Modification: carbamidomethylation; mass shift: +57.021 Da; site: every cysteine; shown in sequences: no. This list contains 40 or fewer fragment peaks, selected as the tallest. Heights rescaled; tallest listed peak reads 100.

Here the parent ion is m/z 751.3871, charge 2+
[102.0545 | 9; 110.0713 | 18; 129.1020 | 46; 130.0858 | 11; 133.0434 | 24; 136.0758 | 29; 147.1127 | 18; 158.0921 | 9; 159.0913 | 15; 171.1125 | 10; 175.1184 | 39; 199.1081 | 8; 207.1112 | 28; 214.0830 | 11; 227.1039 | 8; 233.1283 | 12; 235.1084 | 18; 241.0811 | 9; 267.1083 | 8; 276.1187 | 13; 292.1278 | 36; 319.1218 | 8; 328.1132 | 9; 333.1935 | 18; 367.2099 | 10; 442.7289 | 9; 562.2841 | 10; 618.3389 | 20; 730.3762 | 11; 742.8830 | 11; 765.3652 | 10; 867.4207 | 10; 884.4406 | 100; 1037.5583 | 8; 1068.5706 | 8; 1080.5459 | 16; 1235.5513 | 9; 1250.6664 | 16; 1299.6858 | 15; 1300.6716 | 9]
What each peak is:
133.0434	imm(C(cam))
136.0758	imm(Y)
158.0921	y1-NH3
171.1125	int. GL
175.1184	y1
207.1112	a2
235.1084	b2
292.1278	b3
442.7289	y9++
562.2841	y5
618.3389	b6
730.3762	y7
742.8830	parent-NH3++
867.4207	y9-NH3
884.4406	y9
1068.5706	b12
1080.5459	y11-NH3
1250.6664	y13-NH3
Possible sequences:
1) AYGLGRPGPAAGCVR 99%
Modifications: only the fixed ones
Chemical formula: C64H104N22O18S
Share of listed intensity explained: 59%
Bonds covered: 7 of 14
Neutral mass: 1500.760 Da
Order not shown by the fragments: A1-Y2, L4-R6, P7-G8, P9-A10, A11-G12, C13-V14

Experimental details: The sample: run type: standard. The fragments were produced by HCD. Material: synthetic peptides.